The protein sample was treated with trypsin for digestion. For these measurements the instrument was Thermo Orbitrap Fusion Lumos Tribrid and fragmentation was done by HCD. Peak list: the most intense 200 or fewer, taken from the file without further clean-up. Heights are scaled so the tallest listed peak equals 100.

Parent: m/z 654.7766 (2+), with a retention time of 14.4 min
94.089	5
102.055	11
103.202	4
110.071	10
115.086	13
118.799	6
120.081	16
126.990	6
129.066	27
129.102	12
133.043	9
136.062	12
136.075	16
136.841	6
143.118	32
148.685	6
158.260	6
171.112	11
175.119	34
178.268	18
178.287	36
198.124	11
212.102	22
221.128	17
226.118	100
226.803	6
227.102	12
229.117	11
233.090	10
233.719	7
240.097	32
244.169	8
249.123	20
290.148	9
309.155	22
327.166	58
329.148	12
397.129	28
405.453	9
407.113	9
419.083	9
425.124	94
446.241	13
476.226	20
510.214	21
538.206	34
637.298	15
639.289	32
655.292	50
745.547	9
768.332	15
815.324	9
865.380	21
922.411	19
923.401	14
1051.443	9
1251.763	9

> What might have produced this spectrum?
EQEGPEYWDR
Confidence: 99%
Other possibilities: none close

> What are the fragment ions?
- a1, 102.055
- imm. Y, 136.075
- y1, 175.119
- b2-H2O, 240.097
- y2, 290.148
- y3, 476.226
- y4, 639.289
- y5, 768.332
- b7-H2O, 815.324
- y6, 865.380
- y7, 922.411
- y8, 1051.443

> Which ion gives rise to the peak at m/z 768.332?
m/z 768.332 corresponds to y5, i.e. the last 5 residues (EYWDR), charge 1+.

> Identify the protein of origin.
HLA class I histocompatibility antigen, B alpha chain (HLA-B, P01889), residues 77 to 86 (other genes whose proteins hold it: 1).

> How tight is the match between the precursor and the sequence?
Expected m/z 654.7782; deviation -2.4 ppm.

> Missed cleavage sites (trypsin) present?
Missed cleavages: none.